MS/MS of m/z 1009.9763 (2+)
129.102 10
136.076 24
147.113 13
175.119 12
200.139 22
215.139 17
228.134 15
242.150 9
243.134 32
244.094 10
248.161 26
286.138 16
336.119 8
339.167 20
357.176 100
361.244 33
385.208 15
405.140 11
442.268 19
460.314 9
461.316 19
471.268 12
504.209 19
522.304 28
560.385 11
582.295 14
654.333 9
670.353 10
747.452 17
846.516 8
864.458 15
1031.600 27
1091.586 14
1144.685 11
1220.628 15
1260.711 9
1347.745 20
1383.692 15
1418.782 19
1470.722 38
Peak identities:
* 357.176 = int ENI
* 1470.722 = y12
* 522.304 = y4
* 136.076 = imm. Y
* 339.167 = int ENI-H2O
* 1383.692 = y11
* 1220.628 = y10
* 864.458 = y7
* 1091.586 = y9
* 175.119 = y1
* 336.119 = b3
Peptide: YGDNVSYENINLDYIAR - confident
PTMs: none | Calculated monoisotopic mass: 2017.9381 Da | Neutral mass: 2017.938 Da

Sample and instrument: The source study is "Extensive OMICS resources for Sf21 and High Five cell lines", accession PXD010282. Species listed for the study: Spodoptera frugiperda and Trichoplusia ni. Conditions of this sample: strain: Sf21; material: cells; extract: tryptic peptides, high pH reversed-phase prefractionated; method: MaxQuant Andromeda peak list, HCD FTMS. Cleavage enzyme: trypsin. The peak lists were processed by MaxQuant, which moves fragments of known charge to their 1+ m/z.